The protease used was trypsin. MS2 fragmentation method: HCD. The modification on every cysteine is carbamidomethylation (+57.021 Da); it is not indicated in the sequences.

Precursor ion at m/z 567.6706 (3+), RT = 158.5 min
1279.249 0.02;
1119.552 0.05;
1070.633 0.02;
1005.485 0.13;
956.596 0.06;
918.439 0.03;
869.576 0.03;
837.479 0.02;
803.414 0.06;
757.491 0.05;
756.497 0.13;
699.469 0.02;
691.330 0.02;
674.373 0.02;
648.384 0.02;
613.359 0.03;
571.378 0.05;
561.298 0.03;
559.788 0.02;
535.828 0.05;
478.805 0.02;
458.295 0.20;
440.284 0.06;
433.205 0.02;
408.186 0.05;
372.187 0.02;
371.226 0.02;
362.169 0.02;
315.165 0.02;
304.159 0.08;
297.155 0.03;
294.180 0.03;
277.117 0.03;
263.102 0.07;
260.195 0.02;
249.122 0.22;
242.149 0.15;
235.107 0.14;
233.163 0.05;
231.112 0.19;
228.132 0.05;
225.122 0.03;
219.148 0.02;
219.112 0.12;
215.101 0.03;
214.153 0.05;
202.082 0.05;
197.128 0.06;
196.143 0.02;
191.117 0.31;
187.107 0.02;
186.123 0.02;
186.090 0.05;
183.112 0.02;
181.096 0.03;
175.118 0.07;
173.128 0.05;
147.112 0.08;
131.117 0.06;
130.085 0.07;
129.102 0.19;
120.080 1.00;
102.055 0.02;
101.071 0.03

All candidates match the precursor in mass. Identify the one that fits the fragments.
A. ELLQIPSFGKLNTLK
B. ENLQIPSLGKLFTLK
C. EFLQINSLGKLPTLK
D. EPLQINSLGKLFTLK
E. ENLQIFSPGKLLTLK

(C)
Matched b and y ion counts: 2 for A, 2 for B, 11 for C, 2 for D and 5 for E.

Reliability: very strong
Peaks accounted for:
F immonium 120.080
a2 249.122
y4 458.295
y1-18 129.102
int LQ 242.149
y7 756.497
y1 147.112
y1-17 130.085
y9 956.596
y4-18 440.284
y10^2 535.828
int NS 202.082
y5 571.378
int LQ-28 214.153
int IN 228.132
int INS-18 297.155
Q immonium 101.071
b2 277.117
y8 869.576
y2 260.195
b3-18 372.187
a1 102.055
int GK 186.123
y9^2 478.805
y6 699.469
int INS 315.165